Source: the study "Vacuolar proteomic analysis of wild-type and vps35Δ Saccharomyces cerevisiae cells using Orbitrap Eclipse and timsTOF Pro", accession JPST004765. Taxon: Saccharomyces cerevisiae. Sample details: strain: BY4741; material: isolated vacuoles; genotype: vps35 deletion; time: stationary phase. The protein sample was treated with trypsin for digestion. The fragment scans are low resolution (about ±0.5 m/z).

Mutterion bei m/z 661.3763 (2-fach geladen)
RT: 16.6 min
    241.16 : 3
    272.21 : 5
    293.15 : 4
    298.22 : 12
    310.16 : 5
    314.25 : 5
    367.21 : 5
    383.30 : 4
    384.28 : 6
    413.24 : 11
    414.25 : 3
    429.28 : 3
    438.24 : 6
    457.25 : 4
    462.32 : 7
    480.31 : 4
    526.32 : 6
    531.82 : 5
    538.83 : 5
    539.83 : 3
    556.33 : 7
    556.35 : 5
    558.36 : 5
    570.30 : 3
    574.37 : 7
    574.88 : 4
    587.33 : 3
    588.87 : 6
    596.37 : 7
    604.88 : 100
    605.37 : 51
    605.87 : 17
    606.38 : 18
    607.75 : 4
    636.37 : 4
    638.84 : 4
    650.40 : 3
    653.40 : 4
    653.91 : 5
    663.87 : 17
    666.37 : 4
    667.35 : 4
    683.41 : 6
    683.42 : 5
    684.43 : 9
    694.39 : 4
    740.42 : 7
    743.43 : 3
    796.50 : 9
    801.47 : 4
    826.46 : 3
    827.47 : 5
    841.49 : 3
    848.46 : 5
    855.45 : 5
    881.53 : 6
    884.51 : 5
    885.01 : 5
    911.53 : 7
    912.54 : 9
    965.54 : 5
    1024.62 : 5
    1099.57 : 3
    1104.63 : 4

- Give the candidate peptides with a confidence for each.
  IPSLDLSNVHVK (0.99)

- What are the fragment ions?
  b3	298.22
b5	526.32
y10++	556.35
y5	596.37
y11++	604.88
y6-NH3	666.37
y6	683.41
y7	796.50
y9	1024.62